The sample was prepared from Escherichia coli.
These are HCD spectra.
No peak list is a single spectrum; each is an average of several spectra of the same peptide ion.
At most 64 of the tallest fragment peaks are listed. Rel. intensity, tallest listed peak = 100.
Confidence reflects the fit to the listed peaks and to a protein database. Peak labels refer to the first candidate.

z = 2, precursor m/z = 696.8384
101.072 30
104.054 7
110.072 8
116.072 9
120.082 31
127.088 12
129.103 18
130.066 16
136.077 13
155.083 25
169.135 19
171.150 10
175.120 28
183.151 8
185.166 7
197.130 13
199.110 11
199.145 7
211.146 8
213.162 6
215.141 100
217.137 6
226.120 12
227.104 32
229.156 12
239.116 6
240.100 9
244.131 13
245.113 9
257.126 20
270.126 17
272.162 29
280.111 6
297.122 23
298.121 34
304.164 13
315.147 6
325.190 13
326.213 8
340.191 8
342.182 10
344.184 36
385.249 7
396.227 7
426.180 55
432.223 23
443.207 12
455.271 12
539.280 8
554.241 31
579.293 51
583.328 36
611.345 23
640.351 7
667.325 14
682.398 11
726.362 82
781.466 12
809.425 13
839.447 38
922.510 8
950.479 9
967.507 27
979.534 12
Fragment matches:
mz,ion
175.120,y_1 +R
304.164,y_2 +E
432.223,y_3 +Q
579.293,y_4 +F
726.362,y_5 +F
839.447,y_6 +L
967.507,y_7 +Q
298.121,b_2 +Q[Gln->pyro-Glu]W
426.180,b_3 +Q
554.241,b_4 +Q
667.325,b_5 +L
950.479,y_7-NH3
539.280,y_8-H2O^2+
280.111,b_2-H2O
270.126,a_2
443.207,WQQ internal
101.072,Q immonium
120.082,F immonium
Candidate sequences: {"Q[Gln->pyro-Glu]WQQLFFQER": "99%"}
Formula: C66H89N17O17
Cleavages seen: 8 of 9
Source protein: Acetolactate synthase isozyme 2 large subunit (ilvG, P0DP90)
Residues the ladder does not order: Q1-W2